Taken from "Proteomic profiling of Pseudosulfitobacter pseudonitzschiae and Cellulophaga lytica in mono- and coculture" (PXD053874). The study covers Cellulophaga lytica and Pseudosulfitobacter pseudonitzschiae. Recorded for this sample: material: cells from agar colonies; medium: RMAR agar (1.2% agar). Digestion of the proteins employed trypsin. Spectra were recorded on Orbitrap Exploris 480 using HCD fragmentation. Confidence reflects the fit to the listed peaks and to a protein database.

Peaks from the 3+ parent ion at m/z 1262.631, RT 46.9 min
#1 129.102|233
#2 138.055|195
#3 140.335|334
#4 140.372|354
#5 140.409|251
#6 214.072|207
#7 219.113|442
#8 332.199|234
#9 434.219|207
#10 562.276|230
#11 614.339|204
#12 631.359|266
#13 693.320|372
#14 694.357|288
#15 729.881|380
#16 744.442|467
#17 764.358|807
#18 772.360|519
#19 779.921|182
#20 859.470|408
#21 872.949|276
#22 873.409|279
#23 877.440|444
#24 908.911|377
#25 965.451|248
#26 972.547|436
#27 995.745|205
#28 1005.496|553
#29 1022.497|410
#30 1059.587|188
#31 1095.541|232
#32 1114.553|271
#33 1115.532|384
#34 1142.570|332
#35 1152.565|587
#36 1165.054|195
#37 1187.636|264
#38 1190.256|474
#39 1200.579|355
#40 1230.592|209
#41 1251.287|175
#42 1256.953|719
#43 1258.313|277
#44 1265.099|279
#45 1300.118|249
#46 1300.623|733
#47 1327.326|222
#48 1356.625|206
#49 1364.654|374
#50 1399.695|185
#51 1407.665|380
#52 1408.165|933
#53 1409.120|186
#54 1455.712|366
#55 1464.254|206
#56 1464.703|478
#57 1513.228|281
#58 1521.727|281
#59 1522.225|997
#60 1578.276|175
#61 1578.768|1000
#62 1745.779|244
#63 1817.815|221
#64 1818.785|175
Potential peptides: {"AFLNGKLDLSQAEAVADLIASDNEASHQIAMQQMR": "99%"}
Modified residues: none
Calculated monoisotopic mass: 3784.8513 Da
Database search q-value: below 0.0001
Organism: Cellulophaga lytica
Interpreted peaks: 1408.17 y26²⁺ iso1, 764.36 y6, 1300.62 y11, 1256.95 parent-NH3³⁺, 1005.50 y8, 772.36 y13²⁺, 744.44 b7, 877.44 y7, 219.11 b2, 972.55 b9, 859.47 b8, 729.88 b14²⁺, 1407.67 y26²⁺, 908.91 y16²⁺, 693.32 y5, 1455.71 y27-NH3²⁺, 1142.57 y9, 694.36 b13²⁺, 1521.73 y28²⁺, 1513.23 y28-NH3²⁺, 631.36 b6, 1187.64 b11, 1300.12 y24²⁺, 965.45 y17²⁺, 1745.78 y15, 332.20 b3, 562.28 y4, 434.22 y3, 614.34 b6-NH3, 1059.59 b10, 1578.28 y29²⁺